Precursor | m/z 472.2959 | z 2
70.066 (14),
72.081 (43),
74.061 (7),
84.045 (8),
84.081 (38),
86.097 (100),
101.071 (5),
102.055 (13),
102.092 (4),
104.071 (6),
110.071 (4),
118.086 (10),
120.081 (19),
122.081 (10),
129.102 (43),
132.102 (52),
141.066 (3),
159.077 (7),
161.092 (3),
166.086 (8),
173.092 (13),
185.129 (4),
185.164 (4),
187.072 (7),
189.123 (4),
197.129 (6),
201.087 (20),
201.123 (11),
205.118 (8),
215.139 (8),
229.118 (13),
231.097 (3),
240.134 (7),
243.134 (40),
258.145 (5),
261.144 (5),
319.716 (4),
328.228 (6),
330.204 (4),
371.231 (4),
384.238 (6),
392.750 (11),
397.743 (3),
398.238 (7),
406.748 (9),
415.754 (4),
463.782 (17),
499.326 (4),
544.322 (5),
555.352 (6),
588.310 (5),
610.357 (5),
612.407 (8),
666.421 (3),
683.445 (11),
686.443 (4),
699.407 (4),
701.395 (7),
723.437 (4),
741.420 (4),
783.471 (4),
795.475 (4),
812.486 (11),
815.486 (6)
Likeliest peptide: KEKLLAEL
Estimated probability: 0.95
Alternative assignments: KEKLLAEI, 0.05
I/L variants: identical fragment masses.
Chemical formula: C43H78N10O13 | Theoretical neutral mass: 942.5750 Da | Mass error: +2.4 ppm | Order taken from the database: K3-L4
Ions assigned for the first candidate: L/I immonium (86.097) | y1 (132.102) | y2-H2O (243.134) | K-NH3 immonium (84.081) | int. AE (201.087) | precursor-NH3++ (463.782) | int. AE-CO (173.092) | E immonium (102.055) | b7 (812.486) | b6 (683.445) | b7++ (406.748) | b5 (612.407) | E-H2O immonium (84.045) | b7-NH3++ (398.238) | b2-H2O (240.134) | y7 (815.486) | y2 (261.144) | b2 (258.145) | int. EKL (371.231) | int. LA (185.129) | y6 (686.443) | b4 (499.326) | b6-NH3 (666.421) | b7-H2O++ (397.743)

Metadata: Source species: Homo sapiens. Sample conditions: strain: HMy2.C1R transfected with HLA-B*40:02; material: B lymphoblastoid cells; extract: HLA class I-bound peptides (W6/32 immunoaffinity, acid elution). Digestion protocol: none (no protease). Instrument used: Q Exactive. Fragmentation used: HCD.